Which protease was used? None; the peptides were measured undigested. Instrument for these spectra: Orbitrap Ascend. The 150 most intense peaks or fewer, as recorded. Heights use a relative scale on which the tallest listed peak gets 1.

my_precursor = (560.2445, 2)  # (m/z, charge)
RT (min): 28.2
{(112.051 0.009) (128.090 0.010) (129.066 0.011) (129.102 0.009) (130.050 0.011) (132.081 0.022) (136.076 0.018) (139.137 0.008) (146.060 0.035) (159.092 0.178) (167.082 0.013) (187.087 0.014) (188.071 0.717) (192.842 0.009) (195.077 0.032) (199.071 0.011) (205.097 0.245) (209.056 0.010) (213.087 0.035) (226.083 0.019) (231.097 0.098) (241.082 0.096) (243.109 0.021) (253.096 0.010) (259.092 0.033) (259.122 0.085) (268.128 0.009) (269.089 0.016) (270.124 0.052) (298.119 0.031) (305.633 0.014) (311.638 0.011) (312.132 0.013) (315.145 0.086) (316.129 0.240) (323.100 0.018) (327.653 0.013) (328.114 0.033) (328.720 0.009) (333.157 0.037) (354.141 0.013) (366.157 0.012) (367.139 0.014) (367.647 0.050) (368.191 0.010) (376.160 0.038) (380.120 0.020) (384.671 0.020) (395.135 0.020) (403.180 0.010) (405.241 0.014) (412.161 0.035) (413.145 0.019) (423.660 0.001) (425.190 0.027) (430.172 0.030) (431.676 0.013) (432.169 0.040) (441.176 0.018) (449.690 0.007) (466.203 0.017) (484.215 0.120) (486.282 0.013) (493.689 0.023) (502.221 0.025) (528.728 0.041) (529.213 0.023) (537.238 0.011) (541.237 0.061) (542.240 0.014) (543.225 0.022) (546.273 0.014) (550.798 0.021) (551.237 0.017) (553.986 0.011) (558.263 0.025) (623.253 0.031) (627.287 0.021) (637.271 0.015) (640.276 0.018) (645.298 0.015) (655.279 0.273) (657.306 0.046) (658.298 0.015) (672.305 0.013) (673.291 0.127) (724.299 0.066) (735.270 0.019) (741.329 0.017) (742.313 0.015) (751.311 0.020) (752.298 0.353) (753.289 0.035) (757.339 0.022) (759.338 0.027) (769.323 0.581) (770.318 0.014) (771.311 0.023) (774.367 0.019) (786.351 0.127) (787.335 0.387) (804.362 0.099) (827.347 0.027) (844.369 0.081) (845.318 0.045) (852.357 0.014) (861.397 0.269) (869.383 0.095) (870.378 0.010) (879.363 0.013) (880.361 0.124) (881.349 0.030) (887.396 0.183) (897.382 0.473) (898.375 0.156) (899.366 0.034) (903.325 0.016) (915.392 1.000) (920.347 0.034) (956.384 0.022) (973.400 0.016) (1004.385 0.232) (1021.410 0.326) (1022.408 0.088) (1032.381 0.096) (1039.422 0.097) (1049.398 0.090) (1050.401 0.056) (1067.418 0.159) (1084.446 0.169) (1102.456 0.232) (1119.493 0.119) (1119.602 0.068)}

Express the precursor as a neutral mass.
Applying (m/z − 1.00728) × 2 yields 1118.474 Da.

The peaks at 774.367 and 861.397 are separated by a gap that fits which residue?
The observed gap, 87.030, agrees with the residue mass of serine (S), 87.032.

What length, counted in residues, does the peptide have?
Peptide length = 9 residues.

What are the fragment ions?
imm W at 159.092 | y1-H2O at 187.087 | y1 at 205.097 | a2 at 231.097 | b2-H2O at 241.082 | int. NQ at 243.109 | b2 at 259.092 | y2-H2O at 315.145 | y2-NH3 at 316.129 | b3-H2O at 328.114 | y2 at 333.157 | y3-NH3 at 430.172 | b8-NH3++ at 449.690 | b4-H2O at 484.215 | b4 at 502.221 | b5-H2O at 541.237 | b5-H2O M+1 at 542.240 | precursor-H2O++ at 551.237 | a6 at 645.298 | b6-H2O at 655.279 | b6 at 673.291 | y6-NH3 at 757.339 | a7 at 759.338 | b7-H2O at 769.323 | y6 at 774.367 | b7 at 787.335 | y7-NH3 at 844.369 | y7 at 861.397 | a8 at 887.396 | b8-H2O at 897.382 | b8 at 915.392

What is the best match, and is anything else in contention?
EESRGNNQW
Conf.: 99%

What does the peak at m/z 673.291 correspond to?
Ion b6 is the peak at m/z 673.291: the first 6 residues (EESRGN), charge 1+.

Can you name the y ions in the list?
y1, y2, y6 and y7.